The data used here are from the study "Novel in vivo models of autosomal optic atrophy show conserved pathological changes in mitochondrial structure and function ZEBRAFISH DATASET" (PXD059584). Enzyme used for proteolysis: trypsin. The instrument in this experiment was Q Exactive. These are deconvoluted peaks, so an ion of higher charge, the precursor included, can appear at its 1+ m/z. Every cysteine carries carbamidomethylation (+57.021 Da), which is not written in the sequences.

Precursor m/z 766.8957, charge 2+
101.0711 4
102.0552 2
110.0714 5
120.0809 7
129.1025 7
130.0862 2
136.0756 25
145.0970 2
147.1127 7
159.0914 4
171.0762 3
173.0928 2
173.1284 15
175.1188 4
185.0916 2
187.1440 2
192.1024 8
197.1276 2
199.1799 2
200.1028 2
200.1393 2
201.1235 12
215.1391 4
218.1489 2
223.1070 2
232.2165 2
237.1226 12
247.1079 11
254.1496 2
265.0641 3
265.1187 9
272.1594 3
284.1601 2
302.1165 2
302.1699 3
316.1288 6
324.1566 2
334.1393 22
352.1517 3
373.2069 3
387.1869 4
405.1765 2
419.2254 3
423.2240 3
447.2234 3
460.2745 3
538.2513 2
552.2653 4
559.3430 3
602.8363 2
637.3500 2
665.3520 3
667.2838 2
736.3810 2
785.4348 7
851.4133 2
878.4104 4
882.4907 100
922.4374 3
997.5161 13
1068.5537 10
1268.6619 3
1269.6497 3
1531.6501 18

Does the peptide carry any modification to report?
The answer is no.

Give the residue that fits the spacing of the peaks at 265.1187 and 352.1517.
A difference of 87.0330 is observed; it matches serine (S), residue mass 87.0320.

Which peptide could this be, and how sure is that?
* YTSLADPPEVELAK 0.99

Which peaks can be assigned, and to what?
immonium E	102.0552
y1-H2O	129.1025
y1-NH3	130.0862
immonium Y	136.0756
y1	147.1127
y2-H2O	200.1393
y2-NH3	201.1235
y2	218.1489
a2	237.1226
b2-H2O	247.1079
SLA-H2O internal	254.1496
b2	265.1187
SLA internal	272.1594
TSL-H2O internal	284.1601
TSL internal	302.1699
a3	324.1566
b3-H2O	334.1393
b3	352.1517
TSLA internal	373.2069
SLAD internal	387.1869
PPEV internal	423.2240
b4-H2O	447.2234
y4	460.2745
PPEVE internal	552.2653
y5	559.3430
PPEVEL internal	665.3520
y7	785.4348
y8	882.4907
y9	997.5161
y10	1068.5537
y12	1268.6619

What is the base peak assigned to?
mz=882.4907; ion=y8; description=the last 8 residues (PPEVELAK), charge 1+